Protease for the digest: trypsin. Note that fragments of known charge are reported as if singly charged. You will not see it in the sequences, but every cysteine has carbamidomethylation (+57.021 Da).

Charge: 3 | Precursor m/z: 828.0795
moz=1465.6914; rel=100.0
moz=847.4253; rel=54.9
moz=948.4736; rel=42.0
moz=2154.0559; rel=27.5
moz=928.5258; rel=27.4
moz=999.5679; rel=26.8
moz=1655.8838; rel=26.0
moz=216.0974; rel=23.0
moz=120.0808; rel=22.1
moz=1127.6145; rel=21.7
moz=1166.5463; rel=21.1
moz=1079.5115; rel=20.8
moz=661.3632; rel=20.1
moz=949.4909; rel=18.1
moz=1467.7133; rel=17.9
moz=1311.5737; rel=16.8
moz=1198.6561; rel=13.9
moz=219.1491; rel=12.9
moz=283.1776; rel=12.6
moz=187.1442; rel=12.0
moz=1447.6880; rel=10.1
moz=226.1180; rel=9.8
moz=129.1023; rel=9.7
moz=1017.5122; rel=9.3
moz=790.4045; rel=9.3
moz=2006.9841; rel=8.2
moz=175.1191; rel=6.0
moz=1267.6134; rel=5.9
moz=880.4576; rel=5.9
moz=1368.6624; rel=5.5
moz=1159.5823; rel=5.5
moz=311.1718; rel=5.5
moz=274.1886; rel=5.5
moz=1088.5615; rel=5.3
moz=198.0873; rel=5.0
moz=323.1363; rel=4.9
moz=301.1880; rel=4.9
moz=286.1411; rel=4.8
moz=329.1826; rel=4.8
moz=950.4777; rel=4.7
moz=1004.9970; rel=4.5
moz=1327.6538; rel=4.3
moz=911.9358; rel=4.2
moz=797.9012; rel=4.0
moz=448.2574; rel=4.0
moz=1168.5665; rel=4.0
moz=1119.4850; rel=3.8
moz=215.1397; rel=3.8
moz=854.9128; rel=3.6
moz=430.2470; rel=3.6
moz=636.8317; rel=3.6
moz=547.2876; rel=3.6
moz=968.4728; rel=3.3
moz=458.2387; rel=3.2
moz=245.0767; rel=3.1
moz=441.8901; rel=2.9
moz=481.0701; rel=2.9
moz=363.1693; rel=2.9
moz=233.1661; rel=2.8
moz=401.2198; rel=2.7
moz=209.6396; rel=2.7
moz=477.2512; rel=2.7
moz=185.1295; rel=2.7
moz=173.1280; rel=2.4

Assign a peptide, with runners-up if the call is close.
GASLFALDNKPTTSMTGESNSVVR [0.99]

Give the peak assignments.
120.0808 = immonium F, 175.1191 = y1, 185.1295 = internal AL, 198.0873 = b3-H2O, 216.0974 = b3, 274.1886 = y2, 301.1880 = a4, 311.1718 = b4-H2O, 329.1826 = b4, 458.2387 = b5-H2O, 547.2876 = b6, 661.3632 = y6, 790.4045 = y7, 847.4253 = y8, 911.9358 = y17^2+, 948.4736 = y9, 968.4728 = y18^2+, 1079.5115 = y10, 1166.5463 = y11, 1168.5665 = y22-H2O^2+, 1447.6880 = y14-H2O, 1465.6914 = y14, 2006.9841 = y19, 2154.0559 = y20

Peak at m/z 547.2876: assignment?
Ion b6 is the peak at m/z 547.2876: the first 6 residues (GASLFA), charge 1+.

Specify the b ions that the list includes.
b3, b4 and b6.

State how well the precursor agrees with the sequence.
Calc. m/z 828.0796, error -0.1 ppm.